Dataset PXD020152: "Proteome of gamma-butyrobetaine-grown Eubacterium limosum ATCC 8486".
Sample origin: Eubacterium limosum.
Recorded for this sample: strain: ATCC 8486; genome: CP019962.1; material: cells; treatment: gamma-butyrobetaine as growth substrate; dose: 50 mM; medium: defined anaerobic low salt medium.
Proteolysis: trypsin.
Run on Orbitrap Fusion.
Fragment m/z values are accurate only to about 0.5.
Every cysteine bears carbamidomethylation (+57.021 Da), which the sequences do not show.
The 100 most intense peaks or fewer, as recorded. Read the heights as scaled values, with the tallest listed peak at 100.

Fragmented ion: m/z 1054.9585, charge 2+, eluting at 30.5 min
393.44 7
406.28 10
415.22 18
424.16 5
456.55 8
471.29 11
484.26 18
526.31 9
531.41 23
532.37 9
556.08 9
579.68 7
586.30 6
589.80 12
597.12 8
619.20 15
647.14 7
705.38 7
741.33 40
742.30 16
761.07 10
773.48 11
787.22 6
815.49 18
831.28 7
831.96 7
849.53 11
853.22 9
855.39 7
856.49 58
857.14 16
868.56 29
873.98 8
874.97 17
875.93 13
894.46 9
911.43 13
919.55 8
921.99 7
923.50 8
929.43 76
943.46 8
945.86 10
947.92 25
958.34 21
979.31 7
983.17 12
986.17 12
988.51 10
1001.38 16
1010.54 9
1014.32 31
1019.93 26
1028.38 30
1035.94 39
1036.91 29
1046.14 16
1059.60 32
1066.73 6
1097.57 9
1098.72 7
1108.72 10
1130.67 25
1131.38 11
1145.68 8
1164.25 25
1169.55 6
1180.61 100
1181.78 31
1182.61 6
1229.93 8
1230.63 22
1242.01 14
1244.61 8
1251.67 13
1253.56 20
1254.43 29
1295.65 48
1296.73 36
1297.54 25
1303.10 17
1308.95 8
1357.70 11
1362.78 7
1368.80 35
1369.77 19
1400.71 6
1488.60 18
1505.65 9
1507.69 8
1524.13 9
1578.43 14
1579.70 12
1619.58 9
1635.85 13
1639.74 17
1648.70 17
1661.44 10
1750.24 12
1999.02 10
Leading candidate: YFCDEVDPQVDPLGPDN[+0.9840]K (moderate, 75%)
Measured neutral mass: 2107.902 Da
Assignments: 471.29: b3, 531.41: y5, 532.37: y5+i, 586.30: b4, 741.33: y7, 742.30: y7+i, 856.49: y8, 911.43: b7-H2O, 929.43: b7, 1046.14: prec-H2O(2+), 1180.61: y11, 1181.78: y11+i, 1253.56: b10, 1295.65: y12, 1296.73: y12+i, 1368.80: b11, 1369.77: b11+i, 1635.85: b14